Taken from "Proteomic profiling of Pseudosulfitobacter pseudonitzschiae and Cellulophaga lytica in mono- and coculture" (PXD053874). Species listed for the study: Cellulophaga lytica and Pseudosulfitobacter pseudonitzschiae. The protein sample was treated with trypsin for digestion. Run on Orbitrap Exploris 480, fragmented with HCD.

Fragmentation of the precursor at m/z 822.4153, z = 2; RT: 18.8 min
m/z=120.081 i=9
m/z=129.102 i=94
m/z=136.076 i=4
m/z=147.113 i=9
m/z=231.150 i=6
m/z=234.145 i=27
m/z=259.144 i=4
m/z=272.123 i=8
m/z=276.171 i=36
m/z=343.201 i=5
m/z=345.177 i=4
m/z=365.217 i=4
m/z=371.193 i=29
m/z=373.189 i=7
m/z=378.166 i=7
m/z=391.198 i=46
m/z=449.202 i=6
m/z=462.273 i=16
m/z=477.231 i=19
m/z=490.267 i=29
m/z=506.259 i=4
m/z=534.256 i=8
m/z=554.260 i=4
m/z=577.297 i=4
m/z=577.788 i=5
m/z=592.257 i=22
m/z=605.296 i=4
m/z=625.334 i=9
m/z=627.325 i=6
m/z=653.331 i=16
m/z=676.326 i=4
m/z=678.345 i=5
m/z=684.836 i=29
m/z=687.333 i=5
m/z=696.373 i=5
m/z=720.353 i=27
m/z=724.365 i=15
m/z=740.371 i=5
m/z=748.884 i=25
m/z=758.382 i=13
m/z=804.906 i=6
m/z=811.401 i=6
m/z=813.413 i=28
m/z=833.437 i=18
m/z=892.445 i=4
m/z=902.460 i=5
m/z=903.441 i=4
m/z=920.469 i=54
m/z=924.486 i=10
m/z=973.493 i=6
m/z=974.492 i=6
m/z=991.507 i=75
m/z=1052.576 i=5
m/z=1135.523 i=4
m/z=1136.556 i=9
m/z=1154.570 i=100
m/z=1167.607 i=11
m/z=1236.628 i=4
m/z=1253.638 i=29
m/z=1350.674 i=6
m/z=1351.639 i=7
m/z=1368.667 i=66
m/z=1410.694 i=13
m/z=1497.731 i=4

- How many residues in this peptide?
  14 residues long.

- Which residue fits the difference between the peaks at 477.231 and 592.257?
  Taking the difference yields 115.026, in agreement with aspartate (D), residue mass 115.027.

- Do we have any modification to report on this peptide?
  The answer is no.

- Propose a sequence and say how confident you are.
  - FKDVYASLKDNESK - good, 90%

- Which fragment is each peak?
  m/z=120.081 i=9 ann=imm. F
m/z=129.102 i=94 ann=y1-H2O+
m/z=136.076 i=4 ann=imm. Y
m/z=147.113 i=9 ann=y1+
m/z=231.150 i=6 ann=?
m/z=234.145 i=27 ann=y2+
m/z=259.144 i=4 ann=b2-NH3+
m/z=272.123 i=8 ann=?
m/z=276.171 i=36 ann=b2+
m/z=343.201 i=5 ann=internal KDV
m/z=345.177 i=4 ann=y3-H2O+
m/z=365.217 i=4 ann=?
m/z=371.193 i=29 ann=?
m/z=373.189 i=7 ann=b3-H2O+
m/z=378.166 i=7 ann=internal DVY
m/z=391.198 i=46 ann=b3+
m/z=449.202 i=6 ann=internal DVYA
m/z=462.273 i=16 ann=a4+
m/z=477.231 i=19 ann=y4+
m/z=490.267 i=29 ann=b4+
m/z=506.259 i=4 ann=internal KDVY
m/z=534.256 i=8 ann=?
m/z=554.260 i=4 ann=?
m/z=577.297 i=4 ann=?
m/z=577.788 i=5 ann=y10++
m/z=592.257 i=22 ann=y5+
m/z=605.296 i=4 ann=?
m/z=625.334 i=9 ann=a5+
m/z=627.325 i=6 ann=y11++
m/z=653.331 i=16 ann=b5+
m/z=676.326 i=4 ann=y12-NH3++
m/z=678.345 i=5 ann=?
m/z=684.836 i=29 ann=y12++
m/z=687.333 i=5 ann=?
m/z=696.373 i=5 ann=a6+
m/z=720.353 i=27 ann=y6+
m/z=724.365 i=15 ann=b6+
m/z=740.371 i=5 ann=?
m/z=748.884 i=25 ann=y13++
m/z=758.382 i=13 ann=?
m/z=804.906 i=6 ann=?
m/z=811.401 i=6 ann=b7+
m/z=813.413 i=28 ann=prec-H2O++
m/z=833.437 i=18 ann=y7+
m/z=892.445 i=4 ann=?
m/z=902.460 i=5 ann=y8-H2O+
m/z=903.441 i=4 ann=y8-NH3+
m/z=920.469 i=54 ann=y8+
m/z=924.486 i=10 ann=b8+
m/z=973.493 i=6 ann=y9-H2O+
m/z=974.492 i=6 ann=y9-H2O+ iso1
m/z=991.507 i=75 ann=y9+
m/z=1052.576 i=5 ann=b9+
m/z=1135.523 i=4 ann=?
m/z=1136.556 i=9 ann=y10-H2O+
m/z=1154.570 i=100 ann=y10+
m/z=1167.607 i=11 ann=b10+
m/z=1236.628 i=4 ann=?
m/z=1253.638 i=29 ann=y11+
m/z=1350.674 i=6 ann=?
m/z=1351.639 i=7 ann=y12-NH3+
m/z=1368.667 i=66 ann=y12+
m/z=1410.694 i=13 ann=b12+
m/z=1497.731 i=4 ann=b13+